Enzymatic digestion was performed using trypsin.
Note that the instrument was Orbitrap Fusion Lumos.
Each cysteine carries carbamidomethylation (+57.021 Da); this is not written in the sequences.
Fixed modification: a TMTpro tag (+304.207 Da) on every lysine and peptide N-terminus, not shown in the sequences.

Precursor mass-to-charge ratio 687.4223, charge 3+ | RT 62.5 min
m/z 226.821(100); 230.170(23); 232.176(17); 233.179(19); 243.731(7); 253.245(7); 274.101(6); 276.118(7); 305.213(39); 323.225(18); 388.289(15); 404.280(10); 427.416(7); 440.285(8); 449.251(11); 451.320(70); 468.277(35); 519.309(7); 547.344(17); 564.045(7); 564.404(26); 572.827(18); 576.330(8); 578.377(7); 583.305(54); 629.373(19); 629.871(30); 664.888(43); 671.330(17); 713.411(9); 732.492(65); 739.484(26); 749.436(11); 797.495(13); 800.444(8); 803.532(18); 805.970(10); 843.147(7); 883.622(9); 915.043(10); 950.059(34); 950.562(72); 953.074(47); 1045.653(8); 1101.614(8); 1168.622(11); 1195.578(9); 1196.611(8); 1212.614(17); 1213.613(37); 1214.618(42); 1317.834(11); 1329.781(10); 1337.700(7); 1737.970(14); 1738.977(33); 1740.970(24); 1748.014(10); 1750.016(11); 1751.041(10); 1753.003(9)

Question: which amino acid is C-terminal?
That is lysine (K).

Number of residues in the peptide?
10 amino acid residues.

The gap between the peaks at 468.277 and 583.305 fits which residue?
The residue matching the gap of 115.028 is asparagine (N) with deamidation, residue mass 115.027.

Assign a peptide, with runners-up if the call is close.
YN[Deamidated]KEIAPALK
Est. probability: 0.99

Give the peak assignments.
- 451.320: y1
- 564.404: y2
- 732.492: y4
- 803.532: y5
- 1045.653: y7
- 739.484: y8++
- 468.277: b1
- 583.305: b2
- 572.827: b4++
- 629.373: b5++
- 664.888: b6++
- 713.411: b7++
- 440.285: a1
- 305.213: whole tag

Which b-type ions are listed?
b1, b2, b4, b5, b6 and b7.

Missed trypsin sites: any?
The peptide has 1, after K3.

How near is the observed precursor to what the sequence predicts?
Referenced to the computed m/z of 687.4239, the error is -2.3 ppm.